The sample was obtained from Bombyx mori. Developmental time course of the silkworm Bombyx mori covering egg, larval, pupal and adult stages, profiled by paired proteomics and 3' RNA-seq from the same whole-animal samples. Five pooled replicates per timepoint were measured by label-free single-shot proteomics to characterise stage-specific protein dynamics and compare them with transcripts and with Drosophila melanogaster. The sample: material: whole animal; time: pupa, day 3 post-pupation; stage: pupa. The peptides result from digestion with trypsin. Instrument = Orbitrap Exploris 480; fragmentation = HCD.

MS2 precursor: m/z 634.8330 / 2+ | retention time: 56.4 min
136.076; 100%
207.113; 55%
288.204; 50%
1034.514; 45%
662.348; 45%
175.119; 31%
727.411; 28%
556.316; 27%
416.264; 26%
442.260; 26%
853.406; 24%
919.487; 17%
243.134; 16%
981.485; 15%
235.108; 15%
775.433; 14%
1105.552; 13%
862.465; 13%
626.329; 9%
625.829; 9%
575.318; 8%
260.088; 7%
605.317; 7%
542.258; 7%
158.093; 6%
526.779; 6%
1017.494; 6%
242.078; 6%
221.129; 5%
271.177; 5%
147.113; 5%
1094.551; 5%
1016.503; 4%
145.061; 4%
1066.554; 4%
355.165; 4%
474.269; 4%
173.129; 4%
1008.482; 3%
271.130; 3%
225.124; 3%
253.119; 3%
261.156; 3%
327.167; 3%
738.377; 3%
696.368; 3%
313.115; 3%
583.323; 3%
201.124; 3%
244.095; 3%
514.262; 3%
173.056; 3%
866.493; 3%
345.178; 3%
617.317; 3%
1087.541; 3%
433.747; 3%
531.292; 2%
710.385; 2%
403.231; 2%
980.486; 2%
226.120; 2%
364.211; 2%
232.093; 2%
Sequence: (+42.01)-DLDRPVDQIR
Estimated confidence: 0.85
Modified residues: acetylation on the N-terminus
Elemental formula: C53H89N17O19
Theoretical neutral mass: 1267.6521 Da
Mass error: -0.5 ppm
Share of listed intensity explained: 40%
Bonds covered: 8 of 9
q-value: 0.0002
Neutral mass: 1267.651 Da
Residues whose order the peaks leave open: P5-V6
Annotation:
175.12  y_1 +R
288.20  y_2 +I
416.26  y_3 +Q
531.29  y_4 +D
727.41  y_6 +PV
364.21  y_6++
442.26  y_7++ +R
556.32  y_9++ +LD
271.13  b_2 +(+42.01)-DL
542.26  b_4 +DR
738.38  b_6 +PV
853.41  b_7 +D
1094.55  b_9 +QI
158.09  y_1-NH3
271.18  y_2-NH3
514.26  y_4-NH3
710.39  y_6-NH3
866.49  y_7-NH3
433.75  y_7-NH3++
253.12  b_2-H2O
243.13  a_2
1066.55  a_9
625.83  prec-H2O++
626.33  prec-H2O++ isotope